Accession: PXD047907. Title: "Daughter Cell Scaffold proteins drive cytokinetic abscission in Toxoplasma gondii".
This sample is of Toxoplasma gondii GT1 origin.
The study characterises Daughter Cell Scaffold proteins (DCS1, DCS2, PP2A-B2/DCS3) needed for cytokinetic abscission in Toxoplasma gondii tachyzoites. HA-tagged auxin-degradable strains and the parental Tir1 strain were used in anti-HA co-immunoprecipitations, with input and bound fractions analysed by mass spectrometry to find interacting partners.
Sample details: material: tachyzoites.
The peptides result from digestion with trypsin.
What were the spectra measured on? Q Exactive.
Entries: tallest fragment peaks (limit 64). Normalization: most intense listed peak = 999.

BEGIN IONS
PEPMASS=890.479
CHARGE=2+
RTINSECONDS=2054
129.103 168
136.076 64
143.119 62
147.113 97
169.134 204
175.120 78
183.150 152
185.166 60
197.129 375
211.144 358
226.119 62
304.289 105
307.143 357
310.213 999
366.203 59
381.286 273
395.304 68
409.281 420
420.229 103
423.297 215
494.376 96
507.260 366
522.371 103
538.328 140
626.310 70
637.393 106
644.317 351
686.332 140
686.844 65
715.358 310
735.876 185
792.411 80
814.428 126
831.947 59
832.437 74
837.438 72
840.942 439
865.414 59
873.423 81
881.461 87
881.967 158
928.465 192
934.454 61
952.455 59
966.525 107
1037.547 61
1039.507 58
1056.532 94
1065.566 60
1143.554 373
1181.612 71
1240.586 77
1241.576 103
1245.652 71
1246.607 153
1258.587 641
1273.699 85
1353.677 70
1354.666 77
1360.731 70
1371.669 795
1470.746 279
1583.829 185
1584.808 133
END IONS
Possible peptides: {"VPLVLDSQNVAHSIC(cam)K": "almost certain"}
Elemental formula: C77H130N22O24S
Calculated monoisotopic mass: 1778.9349 Da
Explained intensity: 86%
Backbone bonds with an ion: 15 of 15
From protein: CTP synthase (TGGT1_299210, A0A125YWQ6)
Residues: 307-322
Organism: Toxoplasma gondii
Order not fixed by the main ion series: none
Annotated peaks:
b3	310.213
y12	1371.669
y11	1258.587
y15 2+	840.942
b4	409.281
b2	197.129
y10	1143.554
y4	507.260
internal PL	211.144
y2	307.143
y5	644.317
y6	715.358
y13	1470.746
a4	381.286
internal PLVL	423.297
a2	169.134
y8	928.465
y14	1583.829
y13 2+	735.876
y1-H2O	129.103
parent-NH3 2+	881.967
internal PL-CO	183.150
internal PLVLD	538.328
y12 2+	686.332
y7	814.428
b9	966.525
b6	637.393
y3	420.229
b5	522.371
y11-NH3	1241.576
y1	147.113
y9	1056.532
parent-H2O 2+	881.461
b12	1273.699
y14 2+	792.411
y12-NH3	1354.666
y11-H2O	1240.586
y15-NH3 2+	832.437
y5-H2O	626.310
b13	1360.731
y12-H2O	1353.677
y15-H2O 2+	831.947
y9-NH3	1039.507